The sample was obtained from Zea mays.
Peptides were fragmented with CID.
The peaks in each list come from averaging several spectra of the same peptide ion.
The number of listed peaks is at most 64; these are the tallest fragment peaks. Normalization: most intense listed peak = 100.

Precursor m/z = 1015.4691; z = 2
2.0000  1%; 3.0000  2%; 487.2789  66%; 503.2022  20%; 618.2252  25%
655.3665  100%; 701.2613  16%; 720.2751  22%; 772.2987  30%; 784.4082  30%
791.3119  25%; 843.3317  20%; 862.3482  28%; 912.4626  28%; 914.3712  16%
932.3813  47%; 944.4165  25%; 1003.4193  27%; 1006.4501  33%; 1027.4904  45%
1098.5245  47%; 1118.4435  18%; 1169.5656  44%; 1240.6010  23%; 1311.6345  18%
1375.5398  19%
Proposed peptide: AASSGEDTAAAADQEPAPAATK (prob. 99%)
Mods: none | Molecular formula: C82H132N24O36 | Monoisotopic mass: 2028.9236 Da | Order not fixed by the main ion series: S3-E6, P16-A17, P18-K22
Peaks accounted for: y7 (655.3665), y5 (487.2789), y11 (1098.5245), b11 (932.3813), y10 (1027.4904), y12 (1169.5656), precursor-H2O++ (1006.4501), y8 (784.4082), b9-H2O (772.2987), y9 (912.4626), b12 (1003.4193), b7 (618.2252), y20++ (944.4165), y13 (1240.6010), b6 (503.2022), b10-H2O (843.3317), b15 (1375.5398), y14 (1311.6345), b13 (1118.4435), b8-H2O (701.2613), b11-H2O (914.3712)